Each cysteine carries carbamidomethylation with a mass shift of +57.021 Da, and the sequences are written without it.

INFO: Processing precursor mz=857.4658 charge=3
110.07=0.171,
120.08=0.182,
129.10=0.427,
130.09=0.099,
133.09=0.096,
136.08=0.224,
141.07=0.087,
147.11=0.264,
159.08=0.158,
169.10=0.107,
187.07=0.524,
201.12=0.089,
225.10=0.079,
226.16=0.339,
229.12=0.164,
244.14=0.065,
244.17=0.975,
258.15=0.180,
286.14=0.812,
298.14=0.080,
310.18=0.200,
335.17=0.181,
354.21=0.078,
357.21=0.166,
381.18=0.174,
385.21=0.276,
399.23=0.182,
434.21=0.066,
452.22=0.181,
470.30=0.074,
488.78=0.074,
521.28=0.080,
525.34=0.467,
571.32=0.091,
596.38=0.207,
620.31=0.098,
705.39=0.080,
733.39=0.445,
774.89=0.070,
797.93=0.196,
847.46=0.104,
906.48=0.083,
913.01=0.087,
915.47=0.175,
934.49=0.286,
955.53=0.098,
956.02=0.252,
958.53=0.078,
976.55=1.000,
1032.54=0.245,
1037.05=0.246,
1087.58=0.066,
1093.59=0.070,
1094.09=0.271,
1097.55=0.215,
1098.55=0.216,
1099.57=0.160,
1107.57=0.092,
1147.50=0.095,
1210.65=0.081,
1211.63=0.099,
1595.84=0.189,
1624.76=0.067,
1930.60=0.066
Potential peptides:
  GEVVLYSGARPLSHQPGPEAPALPK (secure, 99%)
Chemical formula: C116H184N32O34
Precursor mass error: +4.0 ppm
Explained intensity: 65%
From protein: Valine--tRNA ligase (VARS1, P26640)
Protein positions: 205-229
Organism: Homo sapiens
Neutral mass: 2569.376 Da
Order not shown by the fragments: G1-E2, S7-R10, P11-Q15, P16-E19, P21-A22
Assigned peaks: y1 +K = 147.11, y2 +P = 244.17, y5 +PAL = 525.34, y6 +A = 596.38, y10 = 976.55, y10++ = 488.78, y19++ = 955.53, y20++ +Y = 1037.05, y21++ +L = 1093.59, b2 +GE = 187.07, b3 +V = 286.14, b4 +V = 385.21, b10 = 1032.54, b15++ = 797.93, b22++ = 1107.57, y1-H2O = 129.10, y1-NH3 = 130.09, y2-H2O = 226.16, y7-H2O++ = 354.21, y10-H2O = 958.53, y11-NH3 = 1087.58, a2 = 159.08, a3 = 258.15, a4 = 357.21, internal-AP = 169.10, internal-LS = 201.12, internal-SH = 225.10, internal-EV = 229.12, internal-PEA = 298.14, internal-PGPE = 381.18, internal-PGPEA = 452.22, immonium H = 110.07, immonium Y = 136.08

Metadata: The sample was sourced from Homo sapiens. The fragmentation method was HCD.